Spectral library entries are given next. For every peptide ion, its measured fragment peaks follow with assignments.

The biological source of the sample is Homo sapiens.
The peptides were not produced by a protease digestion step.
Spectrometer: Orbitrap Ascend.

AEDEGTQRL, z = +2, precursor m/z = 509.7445
[110.071, 3]
[129.102, 4]
[132.102, 2] [y1]
[136.076, 10]
[138.055, 2]
[155.082, 12]
[157.098, 2]
[159.077, 2] [int(GT)]
[171.077, 2]
[173.092, 32] [a2]
[189.087, 7]
[201.087, 18] [b2]
[207.113, 3]
[217.082, 8] [int(ED-CO)]
[219.113, 4]
[227.067, 2] [int(ED-H2O)]
[245.077, 7] [int(ED)]
[267.116, 3]
[288.203, 3] [y2]
[316.114, 9] [b3]
[360.192, 2]
[387.229, 2]
[400.700, 2] [y7-H2O²⁺]
[416.228, 2]
[416.262, 6] [y3]
[430.231, 3]
[443.724, 2]
[444.226, 3]
[450.762, 2]
[453.232, 2]
[456.215, 2]
[457.143, 2]
[459.729, 2]
[461.247, 2]
[466.769, 2]
[501.794, 2]
[517.309, 7] [y4]
[556.323, 3] [y5-H2O]
[574.332, 38] [y5]
[604.341, 2]
[651.296, 2]
[652.296, 3]
[671.373, 3]
[685.364, 6] [y6-H2O]
[687.305, 3]
[696.201, 2]
[703.375, 28] [y6]
[705.315, 4]
[719.376, 2]
[767.236, 2]
[788.377, 2]
[792.423, 2]
[800.383, 6] [y7-H2O]
[801.373, 2] [y7-NH3]
[801.448, 4]
[802.462, 2]
[818.401, 100] [y7]
[866.304, 5]
[872.523, 7]
[929.432, 4] [y8-H2O]
[930.298, 10]
[947.441, 4] [y8]
[999.527, 10]
[1018.540, 66]
Assignment confidence: 99%

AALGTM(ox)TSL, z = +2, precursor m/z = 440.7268
[110.071, 18]
[115.087, 77] [a2]
[129.102, 11]
[132.102, 100] [y1]
[136.076, 26]
[143.082, 35] [b2]
[157.134, 27]
[161.092, 14]
[170.045, 11]
[173.129, 21]
[183.149, 11]
[187.071, 16]
[189.087, 11]
[201.124, 17] [y2-H2O]
[211.145, 17]
[219.134, 81] [y2]
[223.095, 19]
[223.156, 22]
[231.080, 26]
[235.144, 16]
[243.135, 17]
[249.090, 30]
[251.151, 21]
[254.150, 12]
[281.139, 15]
[288.100, 15] [int(GTM(ox)-H2O)]
[306.112, 13] [int(GTM(ox))]
[332.128, 12]
[389.149, 21]
[396.225, 13] [b5-H2O]
[401.185, 20]
[407.161, 14] [int(GTM(ox)T)]
[419.197, 16] [int(LGTM(ox))]
[430.175, 11]
[449.209, 18] [y4-H2O]
[458.171, 11]
[476.182, 43]
[484.220, 10]
[492.291, 18]
[502.235, 35]
[507.265, 15]
[543.260, 35] [b6-H2O]
[561.273, 13] [b6]
[563.331, 24]
[571.256, 29]
[589.266, 84]
[607.278, 22] [y6-H2O]
[620.350, 43]
[626.297, 10]
[636.311, 36]
[644.308, 43] [b7-H2O]
[660.300, 11]
[696.369, 13]
[702.350, 17]
[713.328, 33]
[720.361, 18] [y7-H2O]
[723.366, 12]
[731.336, 23] [b8-H2O]
[738.374, 15] [y7]
[749.397, 49]
[753.357, 14]
[827.462, 12]
[881.407, 46]
[1089.469, 10]
Assignment confidence: 99%

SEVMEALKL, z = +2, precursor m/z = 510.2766
[113.060, 3]
[120.081, 8]
[126.055, 3]
[129.102, 6]
[132.102, 9] [y1]
[133.086, 27]
[136.076, 3]
[137.060, 3]
[151.097, 3]
[155.070, 6]
[157.133, 4]
[171.076, 4]
[177.112, 9]
[183.150, 2]
[184.073, 100]
[189.087, 15] [a2]
[195.123, 9]
[199.097, 4]
[201.124, 4]
[203.121, 3]
[203.139, 6]
[217.082, 15] [b2]
[219.134, 2]
[221.080, 6]
[221.139, 3]
[239.148, 9]
[243.123, 5]
[255.145, 2]
[260.196, 5] [y2]
[283.175, 7]
[287.149, 6]
[316.188, 3]
[327.201, 5]
[331.176, 5]
[332.128, 3]
[371.228, 2]
[375.202, 3]
[415.255, 3]
[454.257, 9]
[454.792, 3]
[491.888, 2]
[573.359, 4] [y5]
[583.341, 5]
[687.318, 3]
[704.332, 5]
[704.401, 14] [y6]
[706.368, 6]
[709.120, 2]
[723.418, 3]
[730.405, 4]
[743.454, 3]
[776.380, 2]
[791.472, 5]
[798.731, 2]
[799.415, 4]
[803.473, 10] [y7]
[809.451, 20]
[817.434, 6]
[819.425, 3]
[860.478, 3]
[870.441, 3] [b8-H2O]
[888.480, 14]
[890.451, 4]
[906.505, 36]
Assignment confidence: 99%

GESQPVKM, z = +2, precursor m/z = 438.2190
[110.071, 3]
[115.087, 3]
[120.081, 4]
[124.039, 3]
[126.055, 6]
[129.102, 33]
[132.102, 8]
[136.076, 3]
[141.066, 16]
[150.059, 6] [y1]
[154.050, 3]
[159.076, 21] [a2]
[169.133, 7]
[171.077, 5]
[181.061, 6]
[187.071, 12] [b2]
[189.087, 20]
[197.129, 5]
[198.088, 3]
[199.072, 3]
[216.098, 9]
[217.082, 20]
[228.171, 4]
[233.150, 3]
[253.163, 8]
[256.093, 3] [b3-H2O]
[273.120, 6]
[274.103, 3] [b3]
[278.154, 30] [y2]
[325.223, 13] [int(PVK)]
[329.698, 3]
[337.188, 3]
[373.900, 3]
[377.153, 4]
[384.152, 3] [b4-H2O]
[389.236, 3]
[411.240, 3]
[416.915, 15]
[417.249, 11]
[420.198, 6]
[460.288, 11]
[474.274, 50] [y4]
[503.247, 3]
[545.361, 4]
[546.815, 3]
[557.341, 100]
[571.293, 3]
[584.321, 3]
[585.309, 6] [y5-NH3]
[587.333, 4]
[614.367, 2]
[615.325, 3]
[627.345, 4]
[634.343, 5]
[640.380, 12]
[642.332, 5]
[658.390, 27]
[659.384, 11]
[689.365, 34] [y6]
[733.409, 9]
[743.371, 3]
[744.387, 3]
[775.414, 15]
[856.452, 7]
Assignment confidence: 99%